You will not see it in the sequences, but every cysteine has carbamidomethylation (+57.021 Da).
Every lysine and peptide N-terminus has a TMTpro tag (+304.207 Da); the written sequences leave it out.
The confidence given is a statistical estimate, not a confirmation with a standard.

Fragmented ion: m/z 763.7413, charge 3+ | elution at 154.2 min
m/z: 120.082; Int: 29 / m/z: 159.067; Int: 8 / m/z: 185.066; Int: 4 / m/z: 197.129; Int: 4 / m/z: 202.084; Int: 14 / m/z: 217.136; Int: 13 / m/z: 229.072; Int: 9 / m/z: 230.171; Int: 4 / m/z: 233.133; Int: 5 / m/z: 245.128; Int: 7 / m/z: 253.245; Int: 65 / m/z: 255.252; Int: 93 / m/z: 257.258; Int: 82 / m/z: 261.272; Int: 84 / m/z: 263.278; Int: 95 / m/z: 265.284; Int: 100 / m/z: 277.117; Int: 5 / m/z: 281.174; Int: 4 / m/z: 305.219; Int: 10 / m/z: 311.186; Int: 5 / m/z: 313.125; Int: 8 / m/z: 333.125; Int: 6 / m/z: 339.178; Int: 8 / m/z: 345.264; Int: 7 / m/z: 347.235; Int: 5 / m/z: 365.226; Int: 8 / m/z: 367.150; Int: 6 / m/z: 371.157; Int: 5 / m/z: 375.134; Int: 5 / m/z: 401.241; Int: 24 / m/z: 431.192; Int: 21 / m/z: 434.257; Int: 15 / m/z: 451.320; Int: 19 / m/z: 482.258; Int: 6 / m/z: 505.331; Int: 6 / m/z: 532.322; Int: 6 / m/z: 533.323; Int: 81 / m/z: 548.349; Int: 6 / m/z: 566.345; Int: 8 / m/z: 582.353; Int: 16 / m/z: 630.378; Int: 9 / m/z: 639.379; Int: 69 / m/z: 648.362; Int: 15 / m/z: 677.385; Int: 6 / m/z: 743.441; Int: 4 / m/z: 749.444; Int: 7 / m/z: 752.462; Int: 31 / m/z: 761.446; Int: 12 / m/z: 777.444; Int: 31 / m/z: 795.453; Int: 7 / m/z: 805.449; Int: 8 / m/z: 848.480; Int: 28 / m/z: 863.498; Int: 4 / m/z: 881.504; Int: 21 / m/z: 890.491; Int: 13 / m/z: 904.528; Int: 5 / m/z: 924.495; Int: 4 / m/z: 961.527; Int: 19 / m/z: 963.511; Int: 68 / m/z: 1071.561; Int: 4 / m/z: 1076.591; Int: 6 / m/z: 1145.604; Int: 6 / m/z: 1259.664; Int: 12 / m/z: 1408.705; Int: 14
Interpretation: EVPFADLSNMEIGMK
ID confidence: almost certain, 99%
Runners-up: none close
Modifications: only the fixed ones
Molecular formula: C89[13C]14H167N19[15N]4O30S2
Error: -0.9 ppm
Explained intensity: 38%
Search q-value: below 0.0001
Protein: Scaffold protein ILK (ilk, C0SSX9)
Observed mass: 2288.202 Da
Fragment assignments: 533.323 -> b2+, 639.379 -> y3+, 963.511 -> b6+, 777.444 -> b4+, 752.462 -> y4+, 120.082 -> immonium F, 848.480 -> b5+, 431.192 -> internal PFAD, 881.504 -> y5+, 451.320 -> y1+, 582.353 -> y2+, 434.257 -> b1+, 1408.705 -> b10+, 1259.664 -> b9-H2O+, 630.378 -> b3+, 749.444 -> a4+, 505.331 -> a2+, 1076.591 -> b7+, 1145.604 -> b8-H2O+, 375.134 -> internal NME, 863.498 -> y5-H2O+

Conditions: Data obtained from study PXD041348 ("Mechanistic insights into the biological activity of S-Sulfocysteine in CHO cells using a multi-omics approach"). The material is from Cricetulus griseus. The sample: run type: fraction series; strain: CHO-K1 GS; material: cells; extract: tryptic peptides, high pH reversed-phase fraction; fraction: fraction 3. Digestion enzyme: trypsin. Measured on timsTOF Pro.